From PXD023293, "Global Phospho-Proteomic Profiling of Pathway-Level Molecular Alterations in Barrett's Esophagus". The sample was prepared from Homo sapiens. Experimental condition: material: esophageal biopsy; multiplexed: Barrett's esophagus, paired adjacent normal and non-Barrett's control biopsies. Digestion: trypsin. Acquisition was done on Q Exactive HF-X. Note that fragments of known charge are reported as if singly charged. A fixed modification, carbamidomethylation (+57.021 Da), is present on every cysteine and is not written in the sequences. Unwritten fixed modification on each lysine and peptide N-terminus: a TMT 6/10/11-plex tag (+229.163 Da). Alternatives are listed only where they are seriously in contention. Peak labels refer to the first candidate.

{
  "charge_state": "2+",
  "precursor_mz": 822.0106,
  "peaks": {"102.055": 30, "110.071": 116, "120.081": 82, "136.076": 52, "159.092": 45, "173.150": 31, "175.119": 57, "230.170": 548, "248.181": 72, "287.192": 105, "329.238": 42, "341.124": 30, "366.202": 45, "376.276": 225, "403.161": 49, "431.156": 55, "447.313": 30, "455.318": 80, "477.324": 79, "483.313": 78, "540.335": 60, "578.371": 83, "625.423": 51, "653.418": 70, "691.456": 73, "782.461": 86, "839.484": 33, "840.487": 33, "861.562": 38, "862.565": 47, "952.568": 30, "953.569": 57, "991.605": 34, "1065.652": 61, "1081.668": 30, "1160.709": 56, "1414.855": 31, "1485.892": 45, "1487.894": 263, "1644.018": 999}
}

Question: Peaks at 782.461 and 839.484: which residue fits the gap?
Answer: A difference of 57.023 is observed; it matches glycine (G), residue mass 57.021.

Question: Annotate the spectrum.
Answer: 376.276 is y1, 477.324 is y2, 578.371 is y3, 691.456 is y4, 861.562 is y6, 1160.709 is y9, 287.192 is b1, 483.313 is b3, 540.335 is b4, 653.418 is b5, 782.461 is b6, 839.484 is b7, 952.568 is b8, 1065.652 is b9, 455.318 is a3, 625.423 is a5, 102.055 is imm(E), 230.170 is cleaved tag, 840.487 is b7 iso1

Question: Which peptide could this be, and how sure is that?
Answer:
  GPVGLEGLLTTK 99%